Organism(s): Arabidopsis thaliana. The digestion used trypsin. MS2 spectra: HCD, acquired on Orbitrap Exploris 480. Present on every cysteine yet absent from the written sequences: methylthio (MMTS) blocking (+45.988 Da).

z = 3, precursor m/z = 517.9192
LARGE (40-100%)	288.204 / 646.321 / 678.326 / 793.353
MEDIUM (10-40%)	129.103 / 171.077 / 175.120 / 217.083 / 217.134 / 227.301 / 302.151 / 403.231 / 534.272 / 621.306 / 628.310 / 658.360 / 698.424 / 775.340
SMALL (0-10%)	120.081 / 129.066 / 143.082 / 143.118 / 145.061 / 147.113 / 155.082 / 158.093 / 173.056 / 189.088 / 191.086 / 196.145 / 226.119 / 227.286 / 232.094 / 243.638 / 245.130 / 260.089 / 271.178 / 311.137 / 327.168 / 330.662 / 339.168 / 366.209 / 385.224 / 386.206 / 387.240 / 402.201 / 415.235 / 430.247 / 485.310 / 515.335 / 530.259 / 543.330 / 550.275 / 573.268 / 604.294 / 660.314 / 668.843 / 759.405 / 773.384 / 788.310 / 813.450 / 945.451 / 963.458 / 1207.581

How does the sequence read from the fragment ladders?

Precursor neutral mass is 1550.736 Da (m/z 517.9192, charge state 3+).

y series, reading in from the C-terminus, initial value water plus a proton (19.018):
y1 175.120: +156.102 = R
y2 288.204: +113.084 = L/I
y3 403.231: +115.027 = D
y4 534.272: +131.041 = M
y5 621.306: +87.034 = S
y6 678.326: +57.020 = G
y7 793.353: +115.027 = tentatively D
y9 963.458: +170.105 = possibly A + V, or G + L/I (order not shown)
y11 1207.581: +244.123 = possibly F + P, or L/I + M (order not shown)
Mass difference, last y ion to MH+: 344.16 = a gap that this step does not resolve

From the N-terminus, the b series, with one proton (1.007) as its origin:
b2 217.083: +216.076 = possibly D + T, or E + S (order not shown)
b? 646.321: +429.238 = a gap that this step does not resolve
b? 759.405: +113.084 = L/I

From b 217.083, y 1207.581 and the neutral mass: 128.09 = K
From b 646.321, y 963.458 and the neutral mass: 57.03 = G

The steps fix <216.076>K<244.123>GL<115.027>GSMDLR, where a mass stands for residues that they leave open. Leu and Ile weigh the same, so both are written L.

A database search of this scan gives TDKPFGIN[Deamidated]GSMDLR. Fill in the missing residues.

216.076 = TD (calculated 216.075)
244.123 = PF (calculated 244.121)
115.027 = N[Deamidated] (calculated 115.027)
Peptide mass: 1550.740 Da (calculated).

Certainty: very strong, 99%
Fragment annotation:
y1 175.120
y2 288.204
y3 403.231
y4 534.272
y5 621.306
y6 678.326
y7 793.353
y9 963.458
y11 1207.581
y11++ 604.294
b2 217.083
b6 646.321
b7 759.405
y1-NH3 158.093
y2-NH3 271.178
y3-H2O 385.224
y3-NH3 386.206
y5-H2O++ 302.151
y6-H2O 660.314
y6-H2O++ 330.662
y7-H2O 775.340
y9-H2O 945.451
b3-H2O 327.168
b6-H2O 628.310
a2 189.088
internal-GS 145.061
internal-N[Deamidated]G 173.056
internal-PF-CO 217.134
internal-PF 245.130
internal-N[Deamidated]GS 260.089
internal-PFGI 415.235
internal-KPFG 430.247
internal-PFGIN[Deamidated] 530.259
imm. F 120.081